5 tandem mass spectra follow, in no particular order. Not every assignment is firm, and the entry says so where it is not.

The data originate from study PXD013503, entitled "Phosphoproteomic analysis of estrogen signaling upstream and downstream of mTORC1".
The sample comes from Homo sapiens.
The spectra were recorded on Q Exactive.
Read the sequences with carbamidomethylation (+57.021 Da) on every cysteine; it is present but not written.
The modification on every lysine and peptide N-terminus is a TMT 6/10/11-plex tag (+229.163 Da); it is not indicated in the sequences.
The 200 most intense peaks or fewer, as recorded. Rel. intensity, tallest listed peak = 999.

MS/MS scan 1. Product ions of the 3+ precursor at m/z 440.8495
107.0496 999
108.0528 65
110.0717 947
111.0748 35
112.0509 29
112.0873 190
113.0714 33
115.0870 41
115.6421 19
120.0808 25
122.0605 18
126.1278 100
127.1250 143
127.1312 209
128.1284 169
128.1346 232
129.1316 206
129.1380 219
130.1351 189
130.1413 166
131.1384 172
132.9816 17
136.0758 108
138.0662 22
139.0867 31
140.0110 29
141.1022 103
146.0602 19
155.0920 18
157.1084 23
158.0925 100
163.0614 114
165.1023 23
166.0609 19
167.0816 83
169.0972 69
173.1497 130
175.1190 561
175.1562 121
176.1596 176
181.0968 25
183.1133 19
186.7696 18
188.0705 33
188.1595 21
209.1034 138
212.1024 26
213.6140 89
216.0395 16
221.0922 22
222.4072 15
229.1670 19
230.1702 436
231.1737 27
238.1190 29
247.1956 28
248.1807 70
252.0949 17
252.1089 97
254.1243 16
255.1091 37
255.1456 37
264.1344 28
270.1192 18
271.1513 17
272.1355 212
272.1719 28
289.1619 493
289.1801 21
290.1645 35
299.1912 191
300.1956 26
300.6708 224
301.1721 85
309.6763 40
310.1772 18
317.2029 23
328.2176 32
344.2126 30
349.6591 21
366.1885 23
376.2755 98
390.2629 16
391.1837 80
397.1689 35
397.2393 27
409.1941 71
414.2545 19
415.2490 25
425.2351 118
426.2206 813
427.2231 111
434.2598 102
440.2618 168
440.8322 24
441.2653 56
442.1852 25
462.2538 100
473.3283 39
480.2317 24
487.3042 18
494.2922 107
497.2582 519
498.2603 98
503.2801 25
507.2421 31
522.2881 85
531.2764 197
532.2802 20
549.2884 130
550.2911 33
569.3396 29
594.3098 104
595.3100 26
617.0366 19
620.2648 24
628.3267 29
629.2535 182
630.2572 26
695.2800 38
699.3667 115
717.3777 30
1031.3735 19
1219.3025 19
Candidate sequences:
1. S(ph)YS(ph)PAHNR [0.95]
Share of listed intensity explained: 60% | Protein: Thyroid hormone receptor-associated protein 3 (THRAP3, Q9Y2W1) | Position in protein: 53-60 | Protein's organism: Homo sapiens
Peak annotations: 110.07 is immonium H; 426.22 is y3; 175.12 is y1; 497.26 is y4; 289.16 is y2; 230.17 is cleaved tag; 128.13 is reporter; 129.14 is reporter; 272.14 is y2-NH3; 127.13 is reporter; 129.13 is reporter; 112.09 is immonium R-NH3; 130.14 is reporter; 629.25 is b3-H3PO4; 131.14 is reporter; 128.13 is reporter; 130.14 is reporter; 127.13 is reporter; 209.10 is internal-AH; 427.22 is y3 iso1; 136.08 is immonium Y; 594.31 is y5; 141.10 is internal-PA-CO; 126.13 is reporter; 158.09 is y1-NH3; 462.25 is b2-H3PO4; 498.26 is y4 iso1; 252.11 is internal-HN; 213.61 is y3++; 409.19 is y3-NH3; 169.10 is internal-PA; 111.07 is immonium H iso1; 397.17 is b1; 290.16 is y2 iso1; 231.17 is cleaved tag iso1; 595.31 is y5 iso1; 630.26 is b3-H3PO4 iso1; 480.23 is y4-NH3; 157.11 is y1-H2O; 271.15 is y2-H2O

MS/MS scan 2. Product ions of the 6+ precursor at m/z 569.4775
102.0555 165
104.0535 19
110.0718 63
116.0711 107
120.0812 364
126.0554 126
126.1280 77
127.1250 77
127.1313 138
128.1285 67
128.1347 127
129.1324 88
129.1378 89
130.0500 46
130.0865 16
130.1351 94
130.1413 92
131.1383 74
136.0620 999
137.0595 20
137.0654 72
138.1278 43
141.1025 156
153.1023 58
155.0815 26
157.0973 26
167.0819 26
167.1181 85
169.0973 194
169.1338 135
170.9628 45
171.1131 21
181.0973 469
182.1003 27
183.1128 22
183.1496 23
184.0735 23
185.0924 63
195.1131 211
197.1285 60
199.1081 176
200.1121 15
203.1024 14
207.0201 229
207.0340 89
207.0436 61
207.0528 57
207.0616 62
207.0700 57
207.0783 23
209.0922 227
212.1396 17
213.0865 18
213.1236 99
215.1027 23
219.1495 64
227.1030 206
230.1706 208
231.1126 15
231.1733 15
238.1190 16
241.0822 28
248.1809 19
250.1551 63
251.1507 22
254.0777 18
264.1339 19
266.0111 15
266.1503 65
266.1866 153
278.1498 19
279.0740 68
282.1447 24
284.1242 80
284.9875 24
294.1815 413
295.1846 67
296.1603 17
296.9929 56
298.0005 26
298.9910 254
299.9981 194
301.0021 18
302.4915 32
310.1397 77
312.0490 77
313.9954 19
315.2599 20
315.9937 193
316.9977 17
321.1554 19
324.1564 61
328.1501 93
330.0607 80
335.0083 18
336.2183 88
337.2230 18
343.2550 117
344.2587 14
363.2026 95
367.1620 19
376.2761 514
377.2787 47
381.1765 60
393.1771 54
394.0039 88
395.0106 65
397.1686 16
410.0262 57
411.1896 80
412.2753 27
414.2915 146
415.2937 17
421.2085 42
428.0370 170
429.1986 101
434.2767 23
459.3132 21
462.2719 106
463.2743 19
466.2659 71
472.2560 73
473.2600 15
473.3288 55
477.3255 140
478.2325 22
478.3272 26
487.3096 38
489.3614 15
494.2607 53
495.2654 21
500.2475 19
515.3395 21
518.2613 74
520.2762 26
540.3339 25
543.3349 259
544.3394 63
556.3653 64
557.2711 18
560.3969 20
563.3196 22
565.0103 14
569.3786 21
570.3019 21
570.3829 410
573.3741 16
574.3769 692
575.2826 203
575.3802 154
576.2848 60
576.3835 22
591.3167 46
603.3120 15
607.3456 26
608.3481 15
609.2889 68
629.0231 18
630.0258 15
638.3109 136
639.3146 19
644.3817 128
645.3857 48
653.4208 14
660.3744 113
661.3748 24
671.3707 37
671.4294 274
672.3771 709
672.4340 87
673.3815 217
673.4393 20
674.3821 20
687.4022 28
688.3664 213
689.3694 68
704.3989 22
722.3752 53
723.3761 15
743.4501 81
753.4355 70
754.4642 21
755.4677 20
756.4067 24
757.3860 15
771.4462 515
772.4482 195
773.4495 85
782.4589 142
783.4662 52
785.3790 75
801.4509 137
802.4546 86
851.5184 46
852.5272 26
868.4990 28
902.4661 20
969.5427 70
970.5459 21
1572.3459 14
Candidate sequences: no reliable match

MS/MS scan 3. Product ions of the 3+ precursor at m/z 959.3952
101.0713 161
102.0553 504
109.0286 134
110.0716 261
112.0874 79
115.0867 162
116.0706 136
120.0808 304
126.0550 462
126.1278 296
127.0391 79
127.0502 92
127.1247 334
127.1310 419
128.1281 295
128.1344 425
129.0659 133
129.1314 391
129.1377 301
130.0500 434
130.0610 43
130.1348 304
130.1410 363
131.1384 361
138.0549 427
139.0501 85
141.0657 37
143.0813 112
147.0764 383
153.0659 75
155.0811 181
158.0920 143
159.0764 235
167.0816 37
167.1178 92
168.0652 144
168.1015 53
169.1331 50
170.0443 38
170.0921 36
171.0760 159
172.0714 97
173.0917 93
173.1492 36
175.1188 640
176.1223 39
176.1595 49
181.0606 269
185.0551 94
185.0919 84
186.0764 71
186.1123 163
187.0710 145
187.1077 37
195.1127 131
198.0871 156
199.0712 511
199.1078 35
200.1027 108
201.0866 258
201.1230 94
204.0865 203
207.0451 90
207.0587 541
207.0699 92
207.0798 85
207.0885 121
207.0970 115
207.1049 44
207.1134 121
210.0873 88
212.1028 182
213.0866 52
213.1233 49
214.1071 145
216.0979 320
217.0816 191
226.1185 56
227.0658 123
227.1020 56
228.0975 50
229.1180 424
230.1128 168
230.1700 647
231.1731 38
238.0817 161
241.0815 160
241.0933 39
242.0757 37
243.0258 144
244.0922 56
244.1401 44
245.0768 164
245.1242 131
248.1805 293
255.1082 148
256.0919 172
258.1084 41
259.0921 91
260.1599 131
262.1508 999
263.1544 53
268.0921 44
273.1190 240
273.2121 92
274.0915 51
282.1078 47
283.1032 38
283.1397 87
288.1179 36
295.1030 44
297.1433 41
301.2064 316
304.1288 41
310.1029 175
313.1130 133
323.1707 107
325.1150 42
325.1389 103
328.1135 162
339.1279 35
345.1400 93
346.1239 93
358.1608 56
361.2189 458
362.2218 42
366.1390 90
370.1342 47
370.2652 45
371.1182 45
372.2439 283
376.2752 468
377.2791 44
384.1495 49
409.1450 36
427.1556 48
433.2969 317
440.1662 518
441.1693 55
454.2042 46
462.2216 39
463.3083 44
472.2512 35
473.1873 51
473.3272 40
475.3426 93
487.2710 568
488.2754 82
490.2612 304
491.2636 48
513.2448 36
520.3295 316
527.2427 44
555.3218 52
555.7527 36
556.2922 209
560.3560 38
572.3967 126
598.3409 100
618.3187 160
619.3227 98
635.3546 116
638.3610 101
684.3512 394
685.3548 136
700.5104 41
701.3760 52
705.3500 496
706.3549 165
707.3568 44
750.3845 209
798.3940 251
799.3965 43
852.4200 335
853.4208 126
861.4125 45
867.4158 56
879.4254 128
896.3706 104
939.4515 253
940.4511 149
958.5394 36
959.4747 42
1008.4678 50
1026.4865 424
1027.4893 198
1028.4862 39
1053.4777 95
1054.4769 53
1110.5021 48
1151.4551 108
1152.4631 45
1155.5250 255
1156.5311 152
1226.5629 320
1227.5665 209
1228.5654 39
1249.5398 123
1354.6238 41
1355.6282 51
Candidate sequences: no confident match

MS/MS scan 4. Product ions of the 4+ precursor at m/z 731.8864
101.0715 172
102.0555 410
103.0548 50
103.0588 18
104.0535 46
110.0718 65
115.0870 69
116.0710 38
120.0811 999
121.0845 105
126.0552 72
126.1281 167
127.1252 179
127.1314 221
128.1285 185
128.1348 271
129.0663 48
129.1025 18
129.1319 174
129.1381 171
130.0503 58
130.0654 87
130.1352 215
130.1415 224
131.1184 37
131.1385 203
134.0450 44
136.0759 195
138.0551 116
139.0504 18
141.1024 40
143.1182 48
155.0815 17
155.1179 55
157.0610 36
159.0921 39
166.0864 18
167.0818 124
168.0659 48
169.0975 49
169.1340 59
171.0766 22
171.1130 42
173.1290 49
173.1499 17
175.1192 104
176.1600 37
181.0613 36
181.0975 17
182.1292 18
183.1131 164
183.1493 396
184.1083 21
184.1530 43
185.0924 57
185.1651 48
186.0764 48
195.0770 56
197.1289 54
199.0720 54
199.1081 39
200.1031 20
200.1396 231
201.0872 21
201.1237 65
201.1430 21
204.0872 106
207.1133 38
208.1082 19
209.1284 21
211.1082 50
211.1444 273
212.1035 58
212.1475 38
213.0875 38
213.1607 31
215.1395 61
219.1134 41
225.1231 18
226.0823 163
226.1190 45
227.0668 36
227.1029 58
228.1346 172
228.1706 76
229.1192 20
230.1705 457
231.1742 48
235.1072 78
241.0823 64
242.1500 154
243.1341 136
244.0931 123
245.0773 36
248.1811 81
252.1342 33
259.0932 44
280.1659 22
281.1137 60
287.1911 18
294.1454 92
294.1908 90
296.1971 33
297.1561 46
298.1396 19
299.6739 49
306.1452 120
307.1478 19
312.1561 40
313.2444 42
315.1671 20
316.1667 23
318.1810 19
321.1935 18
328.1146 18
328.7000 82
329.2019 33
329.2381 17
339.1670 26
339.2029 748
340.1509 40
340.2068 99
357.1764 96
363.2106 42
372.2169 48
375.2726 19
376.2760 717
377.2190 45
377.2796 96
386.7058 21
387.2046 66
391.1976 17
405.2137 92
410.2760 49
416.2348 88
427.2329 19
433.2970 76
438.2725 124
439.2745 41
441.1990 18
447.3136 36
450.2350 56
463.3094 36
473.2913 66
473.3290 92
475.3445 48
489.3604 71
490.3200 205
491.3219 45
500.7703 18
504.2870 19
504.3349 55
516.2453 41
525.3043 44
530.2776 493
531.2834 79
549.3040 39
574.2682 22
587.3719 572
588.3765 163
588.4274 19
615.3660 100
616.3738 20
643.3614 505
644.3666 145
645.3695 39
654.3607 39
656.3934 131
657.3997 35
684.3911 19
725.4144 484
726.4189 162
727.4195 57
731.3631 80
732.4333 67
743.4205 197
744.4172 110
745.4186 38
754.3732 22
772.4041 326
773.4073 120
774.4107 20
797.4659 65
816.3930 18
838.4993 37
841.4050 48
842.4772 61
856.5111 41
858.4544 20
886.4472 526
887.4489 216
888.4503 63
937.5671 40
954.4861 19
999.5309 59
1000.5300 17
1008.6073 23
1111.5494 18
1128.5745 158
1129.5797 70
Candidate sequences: no peptide assigned

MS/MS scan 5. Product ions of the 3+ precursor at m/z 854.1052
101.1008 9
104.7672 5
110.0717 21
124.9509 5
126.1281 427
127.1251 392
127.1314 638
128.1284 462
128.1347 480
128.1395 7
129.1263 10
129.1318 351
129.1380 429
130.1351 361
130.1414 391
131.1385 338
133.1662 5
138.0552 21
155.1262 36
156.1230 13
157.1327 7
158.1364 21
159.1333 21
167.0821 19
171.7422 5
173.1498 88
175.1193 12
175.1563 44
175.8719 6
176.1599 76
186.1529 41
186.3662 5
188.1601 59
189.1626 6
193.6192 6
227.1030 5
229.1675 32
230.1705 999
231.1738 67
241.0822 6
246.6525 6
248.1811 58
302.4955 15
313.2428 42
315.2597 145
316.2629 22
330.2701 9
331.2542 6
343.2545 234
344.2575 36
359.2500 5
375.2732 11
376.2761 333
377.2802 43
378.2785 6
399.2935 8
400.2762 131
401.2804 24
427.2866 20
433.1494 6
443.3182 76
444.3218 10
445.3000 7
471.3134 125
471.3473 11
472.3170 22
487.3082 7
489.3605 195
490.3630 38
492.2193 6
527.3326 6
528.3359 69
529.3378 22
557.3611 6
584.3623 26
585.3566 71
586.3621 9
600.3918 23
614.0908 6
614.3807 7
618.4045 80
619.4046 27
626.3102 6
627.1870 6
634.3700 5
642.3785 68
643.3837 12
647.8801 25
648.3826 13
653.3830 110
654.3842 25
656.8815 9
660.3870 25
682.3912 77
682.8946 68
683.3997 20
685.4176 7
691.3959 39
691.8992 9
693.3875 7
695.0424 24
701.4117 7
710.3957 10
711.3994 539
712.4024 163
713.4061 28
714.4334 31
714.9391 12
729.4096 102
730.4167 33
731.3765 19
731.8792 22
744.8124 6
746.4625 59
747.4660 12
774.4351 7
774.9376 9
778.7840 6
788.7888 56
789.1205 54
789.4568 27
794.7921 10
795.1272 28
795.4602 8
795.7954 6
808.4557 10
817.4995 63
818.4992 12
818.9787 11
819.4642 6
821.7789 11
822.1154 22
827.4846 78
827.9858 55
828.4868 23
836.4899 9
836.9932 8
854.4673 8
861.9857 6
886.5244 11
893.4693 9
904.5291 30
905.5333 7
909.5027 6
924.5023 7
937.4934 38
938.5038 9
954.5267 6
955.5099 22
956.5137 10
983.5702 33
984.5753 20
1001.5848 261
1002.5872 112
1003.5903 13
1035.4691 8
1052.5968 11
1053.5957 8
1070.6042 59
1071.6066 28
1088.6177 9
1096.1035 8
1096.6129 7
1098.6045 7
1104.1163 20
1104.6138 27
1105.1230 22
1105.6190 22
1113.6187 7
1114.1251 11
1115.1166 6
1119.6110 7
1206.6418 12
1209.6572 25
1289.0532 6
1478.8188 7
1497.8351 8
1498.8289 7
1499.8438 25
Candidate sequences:
1. LGAGGGS(ph)PEKS(ph)PSAQELK [0.99]
Share of listed intensity explained: 82% | Protein: E3 ubiquitin-protein ligase CHIP (STUB1, Q9UNE7) | Position in protein: 13-30 | Protein's organism: Homo sapiens
Peak annotations: 230.17 is cleaved tag; 127.13 is reporter; 711.40 is b7-H3PO4; 128.13 is reporter; 128.13 is reporter; 129.14 is reporter; 126.13 is reporter; 127.13 is reporter; 130.14 is reporter; 130.14 is reporter; 129.13 is reporter; 131.14 is reporter; 376.28 is y1; 1001.58 is y7; 343.25 is b1; 489.36 is y2; 712.40 is b7-H3PO4 iso1; 315.26 is a1; 400.28 is b2; 471.31 is b3; 1002.59 is y7 iso1; 618.40 is y3; 827.48 is y11-H3PO4++; 443.32 is a3; 585.36 is b5; 528.34 is b4; 642.38 is b6; 231.17 is cleaved tag iso1; 817.50 is y5; 746.46 is y4; 1070.60 is y8-H3PO4; 827.99 is y11-H3PO4++ iso1; 377.28 is y1 iso1; 937.49 is b9-H3PO4; 490.36 is y2 iso1; 344.26 is b1 iso1; 983.57 is y7-H2O; 714.43 is y9-H3PO4++; 904.53 is y6; 1071.61 is y8-H3PO4 iso1; 713.41 is b7-H3PO4 iso2; 619.40 is y3 iso1; 584.36 is internal-PEK; 647.88 is b10-H3PO4++; 401.28 is b2 iso1; 600.39 is y3-H2O; 828.49 is y11-H3PO4++ iso2; 472.32 is b3 iso1; 316.26 is a1 iso1; 731.88 is b11-H3PO4++ iso1; 529.34 is b4 iso1; 984.58 is y7-H2O iso1; 731.38 is b11-H3PO4++; 648.38 is b10-H3PO4++ iso1; 1003.59 is y7 iso2; 747.47 is y4 iso1; 818.50 is y5 iso1; 643.38 is b6 iso1; 714.94 is y9-H3PO4++ iso1; 471.35 is y2-H2O; 886.52 is y6-H2O; 808.46 is b8-H3PO4; 444.32 is a3 iso1; 129.13 is reporter; 586.36 is b5 iso1; 938.50 is b9-H3PO4 iso1; 1035.47 is b9; 905.53 is y6 iso1; 614.38 is a6; 487.31 is internal-EK; 128.14 is reporter; 626.31 is internal-PSAQEL; 557.36 is a5; 378.28 is y1 iso2; 359.25 is y1-NH3; 227.10 is internal-PE